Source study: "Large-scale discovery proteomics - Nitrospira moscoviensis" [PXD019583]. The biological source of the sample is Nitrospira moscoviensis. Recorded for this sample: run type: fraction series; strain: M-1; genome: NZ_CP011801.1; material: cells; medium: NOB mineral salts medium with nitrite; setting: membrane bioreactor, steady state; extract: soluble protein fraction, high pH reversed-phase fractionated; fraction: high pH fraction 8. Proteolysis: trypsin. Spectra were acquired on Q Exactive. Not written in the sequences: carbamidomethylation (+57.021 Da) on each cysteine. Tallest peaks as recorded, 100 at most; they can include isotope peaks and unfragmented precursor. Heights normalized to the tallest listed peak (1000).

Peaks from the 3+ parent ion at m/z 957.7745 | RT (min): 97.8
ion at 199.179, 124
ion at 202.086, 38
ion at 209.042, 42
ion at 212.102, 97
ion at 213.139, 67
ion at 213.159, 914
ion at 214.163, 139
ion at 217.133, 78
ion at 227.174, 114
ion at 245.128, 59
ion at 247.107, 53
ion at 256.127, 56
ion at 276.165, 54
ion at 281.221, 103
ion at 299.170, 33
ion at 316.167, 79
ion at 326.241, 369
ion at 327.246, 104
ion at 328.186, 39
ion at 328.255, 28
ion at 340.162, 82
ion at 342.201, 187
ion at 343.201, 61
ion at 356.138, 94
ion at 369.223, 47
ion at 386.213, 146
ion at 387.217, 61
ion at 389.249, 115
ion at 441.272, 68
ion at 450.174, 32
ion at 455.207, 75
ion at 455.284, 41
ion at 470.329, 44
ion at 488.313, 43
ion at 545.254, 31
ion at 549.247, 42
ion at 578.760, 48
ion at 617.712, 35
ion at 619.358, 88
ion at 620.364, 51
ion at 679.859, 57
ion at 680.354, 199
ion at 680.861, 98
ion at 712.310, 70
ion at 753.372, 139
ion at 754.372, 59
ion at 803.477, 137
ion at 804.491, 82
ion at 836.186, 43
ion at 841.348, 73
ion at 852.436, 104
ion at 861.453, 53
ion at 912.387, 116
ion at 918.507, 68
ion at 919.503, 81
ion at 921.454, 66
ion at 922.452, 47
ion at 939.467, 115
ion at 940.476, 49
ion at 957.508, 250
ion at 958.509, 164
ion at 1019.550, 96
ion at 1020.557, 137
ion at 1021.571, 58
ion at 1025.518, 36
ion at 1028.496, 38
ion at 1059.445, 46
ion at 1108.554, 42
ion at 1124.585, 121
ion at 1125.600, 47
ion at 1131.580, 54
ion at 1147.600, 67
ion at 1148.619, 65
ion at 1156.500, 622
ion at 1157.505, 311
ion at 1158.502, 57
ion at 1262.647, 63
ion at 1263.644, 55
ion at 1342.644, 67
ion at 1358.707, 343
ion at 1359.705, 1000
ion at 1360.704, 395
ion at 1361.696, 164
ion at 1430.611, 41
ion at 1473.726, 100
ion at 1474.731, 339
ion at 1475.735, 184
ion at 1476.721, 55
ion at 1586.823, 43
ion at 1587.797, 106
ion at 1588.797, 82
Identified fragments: y3 +CDR = 450.174, y4 +V = 549.247, y5 +Y = 712.310, y6 +E = 841.348, y7 +A = 912.387, y8 +F = 1059.445, y9 +P = 1156.500, y9++ = 578.760, b3 +SMH = 356.138, b4 +V = 455.207, b7 +LNA = 753.372, b8 +V = 852.436, b9 +S = 939.467, b9-H2O = 921.454, b7 13C = 754.372, b9-H2O 13C = 922.452, b9 13C = 940.476, y9 13C = 1157.505, y9 13C2 = 1158.502
Top candidate: SMHVLNAVSPAFTCSLPFAEYVCDR
Probability correct: 99%
Mods: only the fixed ones
Elemental formula: C126H191N33O38S3
Calculated mass: 2870.3190 Da
Precursor error: -6.0 ppm
Matched intensity: 20%
Cleavages seen: 12 of 24
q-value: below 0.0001
Protein's organism: Nitrospira moscoviensis
Precursor neutral mass: 2870.302 Da
Probably mixed in: VLIIDPNQTDALMVLTR (2+), giving b2 = 213.159, y2 = 276.165, b3 = 326.241, y3 = 389.249, y5 = 619.358, y7 = 803.477, y8 = 918.507, y9 = 1019.550, y12 = 1358.707, y13 = 1473.726, y14 = 1586.823